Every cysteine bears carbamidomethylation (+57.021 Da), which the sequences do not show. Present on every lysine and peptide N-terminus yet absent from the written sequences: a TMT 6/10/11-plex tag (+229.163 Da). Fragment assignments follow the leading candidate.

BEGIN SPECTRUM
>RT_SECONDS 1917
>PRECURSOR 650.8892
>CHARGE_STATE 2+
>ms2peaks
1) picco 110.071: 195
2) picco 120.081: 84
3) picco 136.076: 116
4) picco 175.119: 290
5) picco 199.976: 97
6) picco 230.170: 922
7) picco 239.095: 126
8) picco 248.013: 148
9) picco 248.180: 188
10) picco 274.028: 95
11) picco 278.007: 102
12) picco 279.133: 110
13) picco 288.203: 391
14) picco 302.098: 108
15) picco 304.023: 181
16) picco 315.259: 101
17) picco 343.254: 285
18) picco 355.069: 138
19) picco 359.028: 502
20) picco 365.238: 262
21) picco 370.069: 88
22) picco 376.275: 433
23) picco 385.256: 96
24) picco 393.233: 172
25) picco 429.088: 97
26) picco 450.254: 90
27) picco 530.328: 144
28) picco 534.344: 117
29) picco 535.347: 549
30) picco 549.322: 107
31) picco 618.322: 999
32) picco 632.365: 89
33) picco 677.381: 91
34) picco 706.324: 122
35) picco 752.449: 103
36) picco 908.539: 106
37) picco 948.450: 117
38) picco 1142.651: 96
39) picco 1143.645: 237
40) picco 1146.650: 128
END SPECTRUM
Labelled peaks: y1 +K = 376.275 | y4 +QFT = 752.449 | y6 +GV = 908.539 | b1 +Y = 393.233 | b2 +G = 450.254 | b3 +V = 549.322 | b4 +Q = 677.381 | a1 = 365.238 | F immonium = 120.081 | Y immonium = 136.076 | whole tag = 230.170
Candidates:
- YGVQFTK	99%
Mods: only the fixed ones; Molecular formula: C56[13C]8H99N11[15N]2O15; Calculated monoisotopic mass: 1299.7593 Da; Error: +3.5 ppm; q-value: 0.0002; Order not fixed by the main ion series: F5-T6

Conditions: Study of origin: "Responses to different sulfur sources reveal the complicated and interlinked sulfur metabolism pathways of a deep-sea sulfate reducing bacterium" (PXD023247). The biological source of the sample is Oceanidesulfovibrio marinus. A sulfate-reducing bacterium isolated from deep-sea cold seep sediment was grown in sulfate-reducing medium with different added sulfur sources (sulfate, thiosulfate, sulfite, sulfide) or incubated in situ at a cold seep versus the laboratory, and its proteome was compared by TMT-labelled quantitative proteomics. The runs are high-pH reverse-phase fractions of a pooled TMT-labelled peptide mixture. Conditions of this sample: run type: fraction series; strain: CS1; material: cells. Proteins were subjected to digestion with trypsin. Note that the data were acquired on Q Exactive Plus with HCD fragmentation.